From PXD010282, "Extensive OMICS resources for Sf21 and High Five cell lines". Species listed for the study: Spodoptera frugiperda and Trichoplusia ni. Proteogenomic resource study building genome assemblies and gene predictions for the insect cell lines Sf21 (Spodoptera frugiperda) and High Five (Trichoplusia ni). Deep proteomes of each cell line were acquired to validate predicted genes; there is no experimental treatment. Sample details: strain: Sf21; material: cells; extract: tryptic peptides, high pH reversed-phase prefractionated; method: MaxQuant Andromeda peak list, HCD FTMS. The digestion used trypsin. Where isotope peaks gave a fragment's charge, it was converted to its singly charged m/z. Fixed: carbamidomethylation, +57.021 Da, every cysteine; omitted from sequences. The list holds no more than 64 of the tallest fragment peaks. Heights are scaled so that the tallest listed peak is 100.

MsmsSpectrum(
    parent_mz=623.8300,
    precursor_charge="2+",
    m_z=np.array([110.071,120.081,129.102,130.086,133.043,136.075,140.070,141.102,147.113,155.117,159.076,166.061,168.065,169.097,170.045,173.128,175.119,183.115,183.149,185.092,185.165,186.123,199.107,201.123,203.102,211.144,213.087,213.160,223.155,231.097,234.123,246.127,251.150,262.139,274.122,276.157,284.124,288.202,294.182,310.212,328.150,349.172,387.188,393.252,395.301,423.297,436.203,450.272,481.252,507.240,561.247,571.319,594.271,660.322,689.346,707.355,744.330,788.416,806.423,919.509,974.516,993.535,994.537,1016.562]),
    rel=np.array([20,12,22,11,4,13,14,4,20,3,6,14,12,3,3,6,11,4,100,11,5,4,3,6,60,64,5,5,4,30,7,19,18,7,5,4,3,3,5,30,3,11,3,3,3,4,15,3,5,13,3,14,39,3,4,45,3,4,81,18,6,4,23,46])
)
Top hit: TEPIVLSASSDK
ID confidence: very strong
Modifications: none
Molecular formula: C53H91N13O21
Calculated mass: 1245.6452 Da
Precursor mass error: +0.2 ppm
Bonds covered: 10 of 11
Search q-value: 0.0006
Order not shown by the fragments: T1-E2
Matched peaks: 147.11 = y1 | 262.14 = y2 | 349.17 = y3 | 436.20 = y4 | 507.24 = y5 | 594.27 = y6 | 707.36 = y7 | 806.42 = y8 | 919.51 = y9 | 1016.56 = y10 | 231.10 = b2 | 328.15 = b3 | 129.10 = y1-H2O | 130.09 = y1-NH3 | 689.35 = y7-H2O | 788.42 = y8-H2O | 213.09 = b2-H2O | 203.10 = a2 | 159.08 = internal SA | 173.13 = internal LS-CO | 183.15 = internal PI-CO | 185.17 = internal IV-CO | 201.12 = internal LS | 211.14 = internal PI | 213.16 = internal IV | 310.21 = internal PIV | 423.30 = internal PIVL